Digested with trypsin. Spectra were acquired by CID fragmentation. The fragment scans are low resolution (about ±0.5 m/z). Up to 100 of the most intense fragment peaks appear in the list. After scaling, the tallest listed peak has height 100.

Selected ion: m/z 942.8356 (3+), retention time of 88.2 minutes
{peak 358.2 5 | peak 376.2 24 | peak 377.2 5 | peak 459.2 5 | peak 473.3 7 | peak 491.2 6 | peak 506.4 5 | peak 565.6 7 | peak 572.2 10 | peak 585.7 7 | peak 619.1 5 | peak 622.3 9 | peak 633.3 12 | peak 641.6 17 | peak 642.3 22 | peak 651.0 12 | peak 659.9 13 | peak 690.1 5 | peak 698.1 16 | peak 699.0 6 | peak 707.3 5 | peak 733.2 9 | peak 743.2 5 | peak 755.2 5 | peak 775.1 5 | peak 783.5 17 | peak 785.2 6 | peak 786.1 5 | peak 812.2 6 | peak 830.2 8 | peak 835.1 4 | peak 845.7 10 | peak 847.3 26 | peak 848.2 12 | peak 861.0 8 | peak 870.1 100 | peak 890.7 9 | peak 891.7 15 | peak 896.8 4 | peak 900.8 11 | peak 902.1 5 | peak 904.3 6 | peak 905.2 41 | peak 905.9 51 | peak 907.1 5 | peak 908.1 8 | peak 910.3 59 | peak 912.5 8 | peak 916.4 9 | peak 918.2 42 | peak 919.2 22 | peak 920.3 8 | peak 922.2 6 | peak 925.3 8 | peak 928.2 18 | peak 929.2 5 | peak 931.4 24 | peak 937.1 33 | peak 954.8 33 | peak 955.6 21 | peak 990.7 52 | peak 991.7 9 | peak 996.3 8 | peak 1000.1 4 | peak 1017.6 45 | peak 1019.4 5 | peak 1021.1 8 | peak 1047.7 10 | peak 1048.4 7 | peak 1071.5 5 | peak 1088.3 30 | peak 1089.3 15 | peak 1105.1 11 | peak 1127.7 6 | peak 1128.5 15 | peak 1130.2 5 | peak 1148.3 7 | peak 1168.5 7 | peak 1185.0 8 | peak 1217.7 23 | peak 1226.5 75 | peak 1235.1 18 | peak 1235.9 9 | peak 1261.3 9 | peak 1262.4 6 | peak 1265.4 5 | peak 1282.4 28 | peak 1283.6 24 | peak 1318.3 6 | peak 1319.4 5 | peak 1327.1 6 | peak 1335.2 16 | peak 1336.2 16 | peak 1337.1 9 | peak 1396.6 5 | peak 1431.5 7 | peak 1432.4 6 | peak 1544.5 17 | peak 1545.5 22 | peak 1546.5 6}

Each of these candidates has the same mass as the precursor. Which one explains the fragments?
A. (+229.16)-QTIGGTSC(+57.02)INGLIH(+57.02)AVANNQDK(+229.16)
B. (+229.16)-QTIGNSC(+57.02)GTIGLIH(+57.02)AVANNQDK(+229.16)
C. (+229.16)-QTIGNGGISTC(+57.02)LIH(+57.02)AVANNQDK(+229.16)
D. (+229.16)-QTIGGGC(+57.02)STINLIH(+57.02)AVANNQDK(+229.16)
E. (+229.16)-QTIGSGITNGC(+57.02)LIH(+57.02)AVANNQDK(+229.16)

B, sequence (+229.16)-QTIGNSC(+57.02)GTIGLIH(+57.02)AVANNQDK(+229.16).

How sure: 90%
Ions assigned:
376.2: y1+
377.2: y1+ isotope
459.2: b2+
491.2: y2+
572.2: b3+
619.1: y3+
641.6: y9++
659.9: b11++
698.1: y10++
733.2: y4+
743.2: b5+
783.5: y12++
812.2: b6-H2O+
847.3: y5+
848.2: y5+ isotope
861.0: b14-H2O++
870.1: b14++
890.7: y14++
905.9: b15++
918.2: y6+
919.2: y6+ isotope
954.8: b16++
990.7: b17++
1017.6: y7+
1047.7: b18++
1088.3: y8+
1089.3: y8+ isotope
1128.5: y19++
1148.3: b9+
1168.5: b20++
1185.0: y20++
1226.5: b21++
1235.1: y21++
1261.3: b10+
1262.4: b10+ isotope
1282.4: y9+
1283.6: y9+ isotope
1431.5: b12+
1432.4: b12+ isotope
1544.5: b13+